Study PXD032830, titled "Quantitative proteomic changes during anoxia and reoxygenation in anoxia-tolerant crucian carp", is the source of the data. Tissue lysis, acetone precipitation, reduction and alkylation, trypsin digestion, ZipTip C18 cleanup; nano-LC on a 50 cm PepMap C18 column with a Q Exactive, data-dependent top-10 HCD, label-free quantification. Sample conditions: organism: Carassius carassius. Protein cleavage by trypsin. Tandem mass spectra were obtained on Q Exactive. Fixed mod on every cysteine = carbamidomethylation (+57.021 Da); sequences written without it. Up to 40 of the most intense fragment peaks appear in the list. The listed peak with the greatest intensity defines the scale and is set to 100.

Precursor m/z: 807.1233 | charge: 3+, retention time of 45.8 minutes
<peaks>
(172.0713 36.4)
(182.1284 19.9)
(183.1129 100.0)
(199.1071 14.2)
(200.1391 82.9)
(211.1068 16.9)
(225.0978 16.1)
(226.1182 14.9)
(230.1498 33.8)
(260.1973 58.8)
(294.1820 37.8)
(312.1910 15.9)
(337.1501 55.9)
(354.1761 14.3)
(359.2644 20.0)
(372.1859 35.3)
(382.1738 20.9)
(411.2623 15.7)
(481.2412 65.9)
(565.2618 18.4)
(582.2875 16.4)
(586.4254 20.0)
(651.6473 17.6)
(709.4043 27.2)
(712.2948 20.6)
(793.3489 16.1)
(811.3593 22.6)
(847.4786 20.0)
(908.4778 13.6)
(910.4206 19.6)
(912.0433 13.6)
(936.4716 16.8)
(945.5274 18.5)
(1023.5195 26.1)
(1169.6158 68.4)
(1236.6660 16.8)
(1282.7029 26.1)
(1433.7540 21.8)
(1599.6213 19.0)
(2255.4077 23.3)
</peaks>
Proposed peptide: QVGNVTKPTIVISHEDDKVVIK [0.90]
Precursor mass error: -0.1 ppm; Intensity explained: 58%; Neutral mass: 2418.348 Da; Order not fixed by the main ion series: Q1-V11, S13-H14, E15-D17, K18-V19, I21-K22
Peak assignments: [(172.0713, "int. GN"), (199.1071, "int. PT"), (200.1391, "a2"), (211.1068, "b2-17"), (225.0978, "int. SH"), (230.1498, "int. TK"), (260.1973, "y2"), (294.1820, "int. PTI-18"), (312.1910, "int. PTI"), (359.2644, "y3"), (372.1859, "int. GNVT"), (382.1738, "b4-17"), (411.2623, "int. PTIV"), (481.2412, "b5-17"), (582.2875, "b6-17"), (586.4254, "y5"), (709.4043, "b7-18"), (908.4778, "b9-17"), (945.5274, "y8"), (1169.6158, "y10"), (1282.7029, "y11")]